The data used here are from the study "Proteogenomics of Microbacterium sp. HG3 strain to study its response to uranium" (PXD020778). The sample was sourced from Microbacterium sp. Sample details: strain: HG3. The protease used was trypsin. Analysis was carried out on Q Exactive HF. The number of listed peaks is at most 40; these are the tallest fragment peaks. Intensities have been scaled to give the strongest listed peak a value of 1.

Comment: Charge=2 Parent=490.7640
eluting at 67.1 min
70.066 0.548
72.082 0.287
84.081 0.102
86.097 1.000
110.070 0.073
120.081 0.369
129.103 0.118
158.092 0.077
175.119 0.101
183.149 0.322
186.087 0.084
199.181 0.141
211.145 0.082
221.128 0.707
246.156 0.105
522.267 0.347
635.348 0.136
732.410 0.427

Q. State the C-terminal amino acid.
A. That is arginine (R).

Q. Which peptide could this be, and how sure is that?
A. TFPLFEAR (99%)

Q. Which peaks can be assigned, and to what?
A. {"immonium P": 70.07, "immonium L/I": 86.10, "immonium F": 120.08, "y1-NH3": 158.09, "y1": 175.12, "int(PL-CO)": 183.15, "int(PL)": 211.15, "a2": 221.13, "y2": 246.16, "y4": 522.27, "y5": 635.35, "y6": 732.41}

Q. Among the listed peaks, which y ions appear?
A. y1, y2, y4, y5 and y6.

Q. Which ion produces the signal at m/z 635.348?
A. Ion y5 is the peak at m/z 635.348: the last 5 residues (LFEAR), charge 1+.

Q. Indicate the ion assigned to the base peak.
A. Peak at m/z 86.097, assigned immonium L/I: the immonium ion of leucine or isoleucine.